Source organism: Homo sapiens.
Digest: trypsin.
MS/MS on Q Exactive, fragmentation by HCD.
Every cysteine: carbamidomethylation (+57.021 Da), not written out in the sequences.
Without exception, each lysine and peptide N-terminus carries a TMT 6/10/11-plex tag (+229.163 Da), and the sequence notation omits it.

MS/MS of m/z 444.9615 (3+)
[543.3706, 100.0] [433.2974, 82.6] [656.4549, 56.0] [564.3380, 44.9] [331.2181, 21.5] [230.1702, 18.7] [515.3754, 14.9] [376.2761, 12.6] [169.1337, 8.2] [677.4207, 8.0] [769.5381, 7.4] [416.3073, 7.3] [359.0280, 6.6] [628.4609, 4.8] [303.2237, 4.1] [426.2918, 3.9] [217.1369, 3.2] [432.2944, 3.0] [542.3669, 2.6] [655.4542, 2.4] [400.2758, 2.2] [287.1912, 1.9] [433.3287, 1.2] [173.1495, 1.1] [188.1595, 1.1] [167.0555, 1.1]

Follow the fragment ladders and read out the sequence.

Precursor at m/z 444.9615 and 3+, hence neutral mass 1331.863 Da.

y ions in order from the C-terminus, measured from water plus a proton (19.018):
y1 376.2761: +357.2583 = K(+229.16)
y2 433.2974: +57.0213 = G
y3 564.3380: +131.0406 = M
y4 677.4207: +113.0827 = L/I
Subtracting the last y ion from MH+: 655.45 = a gap, left open

Reading from the N-terminal end, the b series starts at a proton (1.007):
b1 331.2181: +330.2108 = T with the terminal +229.16
b3 543.3706: +212.1525 = a gap (could be L/I + V, in either order)
b4 656.4549: +113.0843 = L/I
b5 769.5381: +113.0832 = L/I
Subtracting water and the last b ion from MH+: 545.32 = a gap, left open

These singly charged ions give only part of the sequence: T{212.1525}LLMGK. Leu and Ile weigh the same, so both are written L.

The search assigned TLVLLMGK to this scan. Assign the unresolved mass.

LV weighs 212.152, for the gap of 212.1525.
The whole peptide comes to 1331.862 Da, against 1331.863 measured.

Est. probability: 0.99
Identified fragments: 230.1702 -> whole tag; 303.2237 -> a(1); 331.2181 -> b(1); 376.2761 -> y(1); 416.3073 -> a(2); 426.2918 -> b(2)-H2O; 433.2974 -> y(2); 515.3754 -> a(3); 543.3706 -> b(3); 564.3380 -> y(3); 628.4609 -> a(4); 656.4549 -> b(4); 677.4207 -> y(4); 769.5381 -> b(5)